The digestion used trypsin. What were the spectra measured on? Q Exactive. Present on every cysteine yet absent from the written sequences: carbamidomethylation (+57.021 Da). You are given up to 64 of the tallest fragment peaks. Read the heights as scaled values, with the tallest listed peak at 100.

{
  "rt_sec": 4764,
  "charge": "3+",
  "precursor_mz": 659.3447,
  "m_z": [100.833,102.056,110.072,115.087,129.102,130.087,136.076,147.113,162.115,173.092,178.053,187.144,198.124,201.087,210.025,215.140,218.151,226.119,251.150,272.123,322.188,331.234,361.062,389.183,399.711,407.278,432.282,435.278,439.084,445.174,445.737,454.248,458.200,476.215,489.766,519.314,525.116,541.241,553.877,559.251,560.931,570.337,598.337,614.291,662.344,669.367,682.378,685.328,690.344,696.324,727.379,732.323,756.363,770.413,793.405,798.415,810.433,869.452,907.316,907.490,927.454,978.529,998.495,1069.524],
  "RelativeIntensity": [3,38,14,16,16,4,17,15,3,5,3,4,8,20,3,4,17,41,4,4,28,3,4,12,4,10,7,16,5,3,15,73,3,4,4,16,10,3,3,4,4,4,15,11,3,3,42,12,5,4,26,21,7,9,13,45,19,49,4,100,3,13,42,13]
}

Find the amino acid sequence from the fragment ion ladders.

At charge 3+, a precursor m/z of 659.3447 gives a neutral mass of 1975.012 Da.

y-ion series, C-terminus onward, starting at 19.018 (water plus a proton):
y1 147.113: +128.095 = K
y2 218.151: +71.038 = A
y3 331.234: +113.083 = L/I
y4 432.282: +101.048 = T
y5 519.314: +87.032 = S
y6 682.378: +163.064 = Y
y7 810.433: +128.055 = Q
y8 907.490: +97.057 = P
y9 978.529: +71.039 = A
Last y ion to whole peptide (MH+): 997.49 = unidentified residues

Take a proton (1.007) as the start and read the b series from the N-terminus:
b(n) 322.188: +321.181 = unidentified residues
b(n) 598.337: +276.149 = perhaps L/I + Y (order unknown)
b(n) 727.379: +129.042 = E
b(n) 798.415: +71.036 = A
b(n) 869.452: +71.037 = A
b(n) 998.495: +129.043 = E
b(n) 1069.524: +71.029 = A

Sequence with mass gaps: [321.181][276.149]EAAEAPQYSTLAK. L is written for L/I.

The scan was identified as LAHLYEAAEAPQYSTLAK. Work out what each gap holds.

LAH accounts for the 321.181 gap (calc. 321.180).
LY accounts for the 276.149 gap (calc. 276.147).
The whole peptide comes to 1975.005 Da, against 1975.012 measured.

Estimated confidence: 0.99
Assigned peaks: 907.490 [y8], 454.248 [y8 2+], 869.452 [b8], 798.415 [b7], 682.378 [y6], 998.495 [b9], 226.119 [int PQ], 102.056 [imm(E)], 322.188 [b3], 727.379 [b6], 201.087 [int EA], 810.433 [y7], 218.151 [y2], 136.076 [imm(Y)], 519.314 [y5], 129.102 [y1-H2O], 445.737 [y8-NH3 2+], 147.113 [y1], 598.337 [b5], 110.072 [imm(H)], 978.529 [y9], 1069.524 [b10], 793.405 [y7-NH3], 389.183 [int PQY], 198.124 [int PQ-CO], 432.282 [y4], 690.344 [int PQYSTL], 173.092 [int EA-CO], 130.087 [y1-NH3], 272.123 [int EAA], 215.140 [int TL], 187.144 [int TL-CO], 476.215 [int PQYS], 489.766 [y9 2+], 251.150 [int HL], 570.337 [a5], 399.711 [b7 2+], 331.234 [y3]